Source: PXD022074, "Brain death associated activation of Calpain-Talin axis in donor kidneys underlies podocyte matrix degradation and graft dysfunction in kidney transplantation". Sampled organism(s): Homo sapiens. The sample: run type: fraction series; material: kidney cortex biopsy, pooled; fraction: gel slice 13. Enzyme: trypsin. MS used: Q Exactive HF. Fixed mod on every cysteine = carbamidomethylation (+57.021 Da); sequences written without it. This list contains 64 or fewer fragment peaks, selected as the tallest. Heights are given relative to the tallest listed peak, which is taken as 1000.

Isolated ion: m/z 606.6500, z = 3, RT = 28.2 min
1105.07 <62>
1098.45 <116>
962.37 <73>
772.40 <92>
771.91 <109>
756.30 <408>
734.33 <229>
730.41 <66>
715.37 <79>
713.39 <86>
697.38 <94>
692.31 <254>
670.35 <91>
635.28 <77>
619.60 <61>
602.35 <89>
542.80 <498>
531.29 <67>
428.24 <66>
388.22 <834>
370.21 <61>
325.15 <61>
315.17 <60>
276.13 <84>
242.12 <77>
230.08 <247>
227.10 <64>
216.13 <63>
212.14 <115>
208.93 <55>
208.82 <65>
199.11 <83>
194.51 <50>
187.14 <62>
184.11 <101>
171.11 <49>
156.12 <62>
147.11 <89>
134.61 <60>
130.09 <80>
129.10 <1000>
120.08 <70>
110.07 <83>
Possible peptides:
#1 M(+15.99)KLTEDPEKQTLPGSK (confidence 90%)
Modified residues: oxidation on M1; Monoisotopic mass: 1816.9241 Da; Error: +2.3 ppm; Share of listed intensity explained: 59%; Source protein: Nicotinate phosphoribosyltransferase (NAPRT, Q6XQN6); Species: Homo sapiens; Order taken from the database: M1-K2, T4-D6, P7-K9, T11-L12, P13-S15
Peak annotations: 129.10: y1-H2O, 130.09: y1-NH3, 147.11: y1, 212.14: b2-CH4SO, 216.13: y2-H2O, 242.12: int. PGS, 276.13: b2, 370.21: y4-H2O, 388.22: y4, 542.80: y10++, 602.35: y6, 697.38: int. PEKQTL, 713.39: y7-NH3, 715.37: y13++, 730.41: y7, 734.33: b6, 771.91: y14++